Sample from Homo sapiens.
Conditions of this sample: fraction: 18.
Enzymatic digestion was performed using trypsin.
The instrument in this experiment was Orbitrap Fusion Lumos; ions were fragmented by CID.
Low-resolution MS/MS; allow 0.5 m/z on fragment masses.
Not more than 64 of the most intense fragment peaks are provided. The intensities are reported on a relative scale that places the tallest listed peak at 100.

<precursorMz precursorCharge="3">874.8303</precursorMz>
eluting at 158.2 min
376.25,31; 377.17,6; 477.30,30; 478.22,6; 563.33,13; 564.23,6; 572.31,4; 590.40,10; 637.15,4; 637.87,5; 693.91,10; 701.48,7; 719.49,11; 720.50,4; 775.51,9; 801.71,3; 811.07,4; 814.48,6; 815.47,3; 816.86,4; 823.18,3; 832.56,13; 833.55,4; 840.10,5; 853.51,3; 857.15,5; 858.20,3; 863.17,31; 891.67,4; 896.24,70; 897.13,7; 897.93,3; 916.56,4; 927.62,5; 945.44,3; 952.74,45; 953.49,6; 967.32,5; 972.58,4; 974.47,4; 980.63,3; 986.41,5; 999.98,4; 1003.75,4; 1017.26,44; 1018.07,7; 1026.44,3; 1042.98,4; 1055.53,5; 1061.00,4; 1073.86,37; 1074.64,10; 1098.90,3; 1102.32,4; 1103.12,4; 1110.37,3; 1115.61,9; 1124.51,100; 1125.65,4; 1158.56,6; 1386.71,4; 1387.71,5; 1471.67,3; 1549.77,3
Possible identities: {"(+229.16)-YGIPQGEALDIYQIIELTK(+229.16)": 0.99}
Mods: a TMT 6/10/11-plex tag on the N-terminus and a TMT 6/10/11-plex tag on K19; Error: -1.2 ppm; Share of listed intensity explained: 73%; Bond coverage: 11 of 18; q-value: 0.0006; Taxon: Homo sapiens; Neutral mass: 2621.469 Da; Stretches of unproven order: G2-I3, P4-E7, A8-L9, D10-I11, Q13-I14
Annotated peaks: {"376.25": "y1+", "477.30": "y2+", "590.40": "y3+", "719.49": "y4+", "832.56": "y5+", "1115.61": "y18++", "563.33": "b3+", "974.47": "b7+", "1158.56": "b9+", "1386.71": "b11+", "693.91": "b11++", "1549.77": "b12+", "775.51": "b12++", "896.24": "b14++", "952.74": "b15++", "1017.26": "b16++", "1124.51": "b18++", "572.31": "y3-H2O+", "701.48": "y4-H2O+", "814.48": "y5-H2O+", "927.62": "y6-H2O+", "1073.86": "b17++ or y7+", "377.17": "y1+ 13C", "478.22": "y2+ 13C", "564.23": "b3+ 13C", "720.50": "y4+ 13C", "833.55": "y5+ 13C"}